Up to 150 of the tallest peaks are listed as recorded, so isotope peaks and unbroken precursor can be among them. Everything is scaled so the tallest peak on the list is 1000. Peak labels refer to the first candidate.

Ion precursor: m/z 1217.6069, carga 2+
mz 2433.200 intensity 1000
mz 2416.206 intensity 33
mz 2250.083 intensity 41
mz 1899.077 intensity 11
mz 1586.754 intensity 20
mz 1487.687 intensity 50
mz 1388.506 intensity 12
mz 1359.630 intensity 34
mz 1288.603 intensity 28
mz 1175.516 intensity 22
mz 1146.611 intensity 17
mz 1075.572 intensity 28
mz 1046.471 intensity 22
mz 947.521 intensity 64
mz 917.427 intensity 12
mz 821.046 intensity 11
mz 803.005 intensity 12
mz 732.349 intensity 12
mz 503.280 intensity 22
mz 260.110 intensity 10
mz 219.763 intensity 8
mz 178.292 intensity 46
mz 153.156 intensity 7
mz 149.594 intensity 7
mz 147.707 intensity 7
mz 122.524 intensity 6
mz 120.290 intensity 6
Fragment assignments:
m/z 947.521: b(8)
m/z 1487.687: y(13)
m/z 1359.630: y(12)
m/z 1075.572: b(9)
m/z 1288.603: y(11)
m/z 1046.471: y(9)
m/z 1175.516: y(10)
m/z 503.280: y(4)
m/z 1586.754: y(14)
m/z 1146.611: b(10)
m/z 732.349: y(6)
m/z 917.427: y(8)
Leading candidate: (+57.02)-LASYLDKVQALEEANNDLENK
Conf.: 0.35
Alternatives: LASYLDK(+57.02)VQALEEANNDLENK 0.30; LASYLD(+57.02)KVQALEEANNDLENK 0.10
The peaks do not settle the modification site.
Neutral mass: 2433.199 Da

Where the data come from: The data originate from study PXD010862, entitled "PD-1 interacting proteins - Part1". The sample material stems from Mus musculus. Sample conditions: material: CD4+ effector T cells; extract: Strep-Tactin affinity purification of PD-1 complexes. Proteins were proteolysed with trypsin. Measured on Orbitrap Fusion Lumos. These are deconvoluted peaks, so an ion of higher charge, the precursor included, can appear at its 1+ m/z.